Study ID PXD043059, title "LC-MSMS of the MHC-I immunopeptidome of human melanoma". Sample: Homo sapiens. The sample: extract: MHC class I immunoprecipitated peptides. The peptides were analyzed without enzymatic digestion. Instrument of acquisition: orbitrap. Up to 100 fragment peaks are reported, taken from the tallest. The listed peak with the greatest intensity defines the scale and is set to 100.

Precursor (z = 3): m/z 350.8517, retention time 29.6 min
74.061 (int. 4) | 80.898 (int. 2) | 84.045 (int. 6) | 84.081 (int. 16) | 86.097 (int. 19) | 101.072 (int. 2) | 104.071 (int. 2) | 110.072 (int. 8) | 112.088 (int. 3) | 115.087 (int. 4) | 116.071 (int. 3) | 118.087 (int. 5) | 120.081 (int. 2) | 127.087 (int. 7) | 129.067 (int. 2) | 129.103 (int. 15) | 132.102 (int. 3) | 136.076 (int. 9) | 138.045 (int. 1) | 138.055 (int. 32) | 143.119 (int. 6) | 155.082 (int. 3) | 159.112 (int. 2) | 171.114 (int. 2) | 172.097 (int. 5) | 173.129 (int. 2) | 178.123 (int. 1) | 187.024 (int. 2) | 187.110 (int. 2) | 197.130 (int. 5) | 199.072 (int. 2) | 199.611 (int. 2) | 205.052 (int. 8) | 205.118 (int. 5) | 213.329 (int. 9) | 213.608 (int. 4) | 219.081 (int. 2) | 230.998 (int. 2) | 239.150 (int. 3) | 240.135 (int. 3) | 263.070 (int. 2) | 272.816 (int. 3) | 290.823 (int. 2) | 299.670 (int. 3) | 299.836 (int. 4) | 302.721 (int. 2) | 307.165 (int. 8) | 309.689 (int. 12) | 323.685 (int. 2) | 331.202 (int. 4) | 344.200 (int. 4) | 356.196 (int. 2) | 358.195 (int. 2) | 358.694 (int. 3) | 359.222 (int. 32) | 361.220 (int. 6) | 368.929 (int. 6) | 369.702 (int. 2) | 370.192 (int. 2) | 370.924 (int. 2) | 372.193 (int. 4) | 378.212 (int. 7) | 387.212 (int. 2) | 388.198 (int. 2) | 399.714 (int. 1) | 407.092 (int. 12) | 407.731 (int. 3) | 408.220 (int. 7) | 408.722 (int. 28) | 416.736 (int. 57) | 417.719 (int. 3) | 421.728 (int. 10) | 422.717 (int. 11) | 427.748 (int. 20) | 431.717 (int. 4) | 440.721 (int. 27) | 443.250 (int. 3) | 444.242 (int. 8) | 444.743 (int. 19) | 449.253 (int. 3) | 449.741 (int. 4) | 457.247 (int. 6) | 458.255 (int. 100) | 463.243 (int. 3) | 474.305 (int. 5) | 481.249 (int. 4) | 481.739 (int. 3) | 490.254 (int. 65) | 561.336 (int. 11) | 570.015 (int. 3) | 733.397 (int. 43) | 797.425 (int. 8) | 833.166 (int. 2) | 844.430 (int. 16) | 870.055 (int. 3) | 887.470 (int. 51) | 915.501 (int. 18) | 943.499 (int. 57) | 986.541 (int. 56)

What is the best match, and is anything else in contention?
AM(ox)DRSLRSV - secure, 99%

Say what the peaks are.
y1 +V 118.087
y2 +S 205.118
y3 +R 361.220
y4 +L 474.305
y5 +S 561.336
y6(2+) +R 359.222
y7(2+) +D 416.736
y8(2+) +M(ox) 490.254
b2 +AM(ox) 219.081
y2-H2O 187.110
y7-H2O(2+) 407.731
y7-NH3(2+) 408.220
y8-CH4SO 915.501
y8-CH4SO(2+) 458.255
y8-H2O(2+) 481.249
y8-NH3(2+) 481.739
b2-CH4SO 155.082
imm(L/I) 86.097
imm(R-NH3) 112.088

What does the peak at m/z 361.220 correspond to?
m/z 361.220 is assigned as y3, that is, the last 3 residues (RSV), charge 1+.